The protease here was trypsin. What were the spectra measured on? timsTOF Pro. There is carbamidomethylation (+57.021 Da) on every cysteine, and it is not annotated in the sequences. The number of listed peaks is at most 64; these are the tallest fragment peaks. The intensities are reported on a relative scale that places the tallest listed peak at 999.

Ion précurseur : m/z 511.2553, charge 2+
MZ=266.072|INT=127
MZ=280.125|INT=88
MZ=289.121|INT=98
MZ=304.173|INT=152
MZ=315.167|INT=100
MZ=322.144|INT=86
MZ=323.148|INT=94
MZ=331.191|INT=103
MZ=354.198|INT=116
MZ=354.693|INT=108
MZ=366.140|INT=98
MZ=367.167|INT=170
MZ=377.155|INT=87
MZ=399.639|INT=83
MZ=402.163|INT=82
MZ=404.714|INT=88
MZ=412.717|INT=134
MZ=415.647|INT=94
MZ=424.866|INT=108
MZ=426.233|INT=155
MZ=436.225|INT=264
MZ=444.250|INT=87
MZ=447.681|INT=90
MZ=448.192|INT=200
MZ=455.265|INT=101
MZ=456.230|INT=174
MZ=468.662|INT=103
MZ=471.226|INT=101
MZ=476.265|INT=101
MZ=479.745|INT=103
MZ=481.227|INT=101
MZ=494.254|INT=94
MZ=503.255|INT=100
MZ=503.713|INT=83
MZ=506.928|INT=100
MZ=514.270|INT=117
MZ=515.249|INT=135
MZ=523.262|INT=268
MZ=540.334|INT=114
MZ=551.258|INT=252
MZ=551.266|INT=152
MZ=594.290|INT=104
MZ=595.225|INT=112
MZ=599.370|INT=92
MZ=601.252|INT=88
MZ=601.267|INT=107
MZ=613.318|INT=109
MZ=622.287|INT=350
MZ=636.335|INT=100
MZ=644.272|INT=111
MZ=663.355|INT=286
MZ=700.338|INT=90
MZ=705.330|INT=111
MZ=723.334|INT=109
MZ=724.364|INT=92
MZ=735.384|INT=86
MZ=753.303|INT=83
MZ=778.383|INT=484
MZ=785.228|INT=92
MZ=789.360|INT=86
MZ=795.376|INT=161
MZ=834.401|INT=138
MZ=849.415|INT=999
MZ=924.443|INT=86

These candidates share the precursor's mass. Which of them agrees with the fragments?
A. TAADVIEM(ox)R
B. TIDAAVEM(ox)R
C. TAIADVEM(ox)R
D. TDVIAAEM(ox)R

A
Matched b and y ions per candidate: 4 for A, 1 for B, 2 for C and 1 for D.

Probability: 95%
Peaks accounted for:
663.36 y5
700.34 b7
778.38 y6
849.42 y7